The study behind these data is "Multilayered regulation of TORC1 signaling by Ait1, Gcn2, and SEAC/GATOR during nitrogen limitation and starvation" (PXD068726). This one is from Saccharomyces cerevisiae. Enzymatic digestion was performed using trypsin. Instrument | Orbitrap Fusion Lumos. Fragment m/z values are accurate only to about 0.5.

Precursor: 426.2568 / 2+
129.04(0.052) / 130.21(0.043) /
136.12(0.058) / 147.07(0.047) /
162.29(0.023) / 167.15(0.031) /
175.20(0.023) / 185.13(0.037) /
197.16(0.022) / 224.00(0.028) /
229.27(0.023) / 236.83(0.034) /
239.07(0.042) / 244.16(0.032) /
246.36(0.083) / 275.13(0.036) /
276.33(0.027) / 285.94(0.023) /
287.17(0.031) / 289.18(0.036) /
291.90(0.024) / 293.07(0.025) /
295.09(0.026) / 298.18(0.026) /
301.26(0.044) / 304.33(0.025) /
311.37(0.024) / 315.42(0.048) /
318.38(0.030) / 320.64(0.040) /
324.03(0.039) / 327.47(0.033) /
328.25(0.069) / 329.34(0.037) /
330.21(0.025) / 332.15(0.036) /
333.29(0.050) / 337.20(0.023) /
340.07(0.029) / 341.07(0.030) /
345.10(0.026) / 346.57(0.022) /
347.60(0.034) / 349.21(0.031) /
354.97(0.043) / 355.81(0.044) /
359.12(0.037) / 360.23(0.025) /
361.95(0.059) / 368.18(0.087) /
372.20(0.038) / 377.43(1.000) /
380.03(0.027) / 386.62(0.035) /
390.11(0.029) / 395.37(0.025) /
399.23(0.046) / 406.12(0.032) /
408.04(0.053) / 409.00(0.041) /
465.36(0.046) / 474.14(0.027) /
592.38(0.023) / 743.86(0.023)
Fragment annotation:
147.07  y1
275.13  y2
377.43  b3
359.12  b3-H2O
349.21  a3
Possible identities:
  TFQLSKK - 0.30
Measured neutral mass: 850.499 Da